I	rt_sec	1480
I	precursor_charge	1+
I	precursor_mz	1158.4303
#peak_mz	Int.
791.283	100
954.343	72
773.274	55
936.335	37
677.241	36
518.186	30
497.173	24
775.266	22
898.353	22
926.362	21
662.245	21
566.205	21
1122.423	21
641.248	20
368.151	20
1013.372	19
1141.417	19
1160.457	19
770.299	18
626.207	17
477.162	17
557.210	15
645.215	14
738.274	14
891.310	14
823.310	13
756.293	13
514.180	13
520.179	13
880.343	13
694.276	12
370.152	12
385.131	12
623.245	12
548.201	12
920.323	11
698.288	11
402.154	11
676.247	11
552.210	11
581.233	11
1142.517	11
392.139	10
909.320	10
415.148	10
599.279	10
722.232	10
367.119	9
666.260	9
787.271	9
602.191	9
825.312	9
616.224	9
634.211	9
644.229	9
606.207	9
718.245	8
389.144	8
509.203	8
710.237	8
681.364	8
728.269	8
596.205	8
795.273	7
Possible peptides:
* MEQEGSEYW (confidence 0.99)
Modified residues: none | Formula: C50H67N11O19S | Monoisotopic mass: 1157.4335 Da | Mass error: -9.1 ppm | Share of listed intensity explained: 48% | Bonds covered: 6 of 8 | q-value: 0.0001 | Measured neutral mass: 1157.423 Da | Residues the ladder does not order: M1-E2, G5-S6
Assignments: 368.15 -> y2 | 389.14 -> b3 | 402.15 -> QEGS internal | 518.19 -> b4 | 557.21 -> b5-H2O | 566.21 -> y4-H2O | 623.25 -> y5-H2O | 641.25 -> y5 | 644.23 -> b6-H2O | 645.22 -> b6-NH3 | 662.25 -> b6 | 770.30 -> y6 | 773.27 -> b7-H2O | 791.28 -> b7 | 880.34 -> y7-H2O | 898.35 -> y7 | 936.34 -> b8-H2O | 954.34 -> b8 | 1141.42 -> parent-NH3

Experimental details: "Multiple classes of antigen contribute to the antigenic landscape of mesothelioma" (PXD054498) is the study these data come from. Material from Homo sapiens was analysed. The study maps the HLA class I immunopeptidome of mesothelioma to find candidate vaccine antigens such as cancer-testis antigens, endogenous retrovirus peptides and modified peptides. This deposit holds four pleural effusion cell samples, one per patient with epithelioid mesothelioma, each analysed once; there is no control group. Experimental condition: material: pleural effusion cells; clinical group: epithelioid malignant pleural mesothelioma; extract: HLA class I peptides (W6/32 immunoprecipitation). Digestion enzyme: none used. What were the spectra measured on? Bruker Daltonics timsTOF series.